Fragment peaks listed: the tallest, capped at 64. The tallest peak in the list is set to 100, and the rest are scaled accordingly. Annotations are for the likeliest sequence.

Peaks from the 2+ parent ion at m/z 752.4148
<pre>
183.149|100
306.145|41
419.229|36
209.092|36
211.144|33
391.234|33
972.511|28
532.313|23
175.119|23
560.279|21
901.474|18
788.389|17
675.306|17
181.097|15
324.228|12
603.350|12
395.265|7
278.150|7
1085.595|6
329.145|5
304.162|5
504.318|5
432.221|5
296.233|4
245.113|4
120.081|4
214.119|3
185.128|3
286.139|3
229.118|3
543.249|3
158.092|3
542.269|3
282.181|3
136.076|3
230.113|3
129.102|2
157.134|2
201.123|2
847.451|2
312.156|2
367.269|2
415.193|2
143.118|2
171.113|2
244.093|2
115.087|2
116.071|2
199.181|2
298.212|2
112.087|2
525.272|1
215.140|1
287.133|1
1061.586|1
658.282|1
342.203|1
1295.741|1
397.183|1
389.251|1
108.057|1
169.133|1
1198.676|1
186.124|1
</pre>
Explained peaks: y1 +R 175.119; y2 +E 304.162; y3 +Q 432.221; y4 +Q 560.279; y5 +D 675.306; y6 +L 788.389; y7 +L 901.474; y8 +A 972.511; y9 +L 1085.595; y10 +L 1198.676; y11 +P 1295.741; b2 +[-17.0265]-QP 209.092; b3 +P 306.145; b4 +L 419.229; b5 +L 532.313; b6 +A 603.350; y1-NH3 158.092; y2-NH3 287.133; y3-NH3 415.193; y4-H2O 542.269; y4-NH3 543.249; y5-NH3 658.282; a2 181.097; a3 278.150; a4 391.234; a5 504.318; int. LA-CO 157.134; int. PL-CO 183.149; int. LA 185.128; int. LD-CO 201.123; int. PL 211.144; int. LD 229.118; int. DQ 244.093; int. LLA 298.212; int. PLL 324.228; int. LLD 342.203; int. PLLA 395.265; imm(R-NH3) 112.087
Suggested sequence: [-17.0265]-QPPLLALLDQQER - 0.99
Modifications: cyclisation to pyroglutamate on the N-terminus
Matched intensity: 90%
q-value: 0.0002
Organism: Vibrio anguillarum
Observed mass: 1502.815 Da

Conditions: Organism: Vibrio anguillarum. Digest: trypsin. Recorded with HCD fragmentation (instrument: Q Exactive).